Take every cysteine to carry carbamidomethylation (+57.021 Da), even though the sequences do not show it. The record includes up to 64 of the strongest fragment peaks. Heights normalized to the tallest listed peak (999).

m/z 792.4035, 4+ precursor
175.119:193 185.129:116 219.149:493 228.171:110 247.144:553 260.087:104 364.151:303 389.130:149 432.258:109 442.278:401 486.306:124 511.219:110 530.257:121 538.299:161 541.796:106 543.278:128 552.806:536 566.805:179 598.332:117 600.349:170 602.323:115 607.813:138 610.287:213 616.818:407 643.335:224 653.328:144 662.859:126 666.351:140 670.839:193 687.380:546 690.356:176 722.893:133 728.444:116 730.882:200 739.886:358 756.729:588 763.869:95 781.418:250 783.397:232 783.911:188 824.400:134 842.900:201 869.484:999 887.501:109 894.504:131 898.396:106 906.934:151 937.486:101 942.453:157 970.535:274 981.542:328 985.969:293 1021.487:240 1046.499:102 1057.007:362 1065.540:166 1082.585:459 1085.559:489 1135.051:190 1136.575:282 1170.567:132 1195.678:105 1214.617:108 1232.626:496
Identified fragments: 432.258: y3+; 670.839: y11++; 763.869: y13++; 842.900: y15++; 906.934: y16++; 942.453: y17++; 985.969: y18++; 1021.487: y19++; 1057.007: y20++; 1135.051: y22++; 1170.567: y23++; 530.257: b6+; 643.335: b7+
Best match: ASGTNVIALAGVAASAQSAADHNATVDRDERK
Confidence in the match: high
Other contenders: none
Precursor error: +2.7 ppm; Bonds covered: 13 of 31; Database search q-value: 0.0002; Neutral mass: 3165.585 Da; Residues whose order the peaks leave open: A1-V6, A8-L9, G11-V12, S18-A19, A20-D21, H22-D29, E30-K32

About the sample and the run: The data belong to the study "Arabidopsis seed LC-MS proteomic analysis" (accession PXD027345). organism=Arabidopsis thaliana. Sample details: strain: Columbia-0; material: germinating seeds; genotype: wild type; extract: total protein, chloroform/methanol precipitation, tryptic digest. Proteolytic enzyme: trypsin. The instrument in this experiment was Q Exactive HF; ions were fragmented by HCD.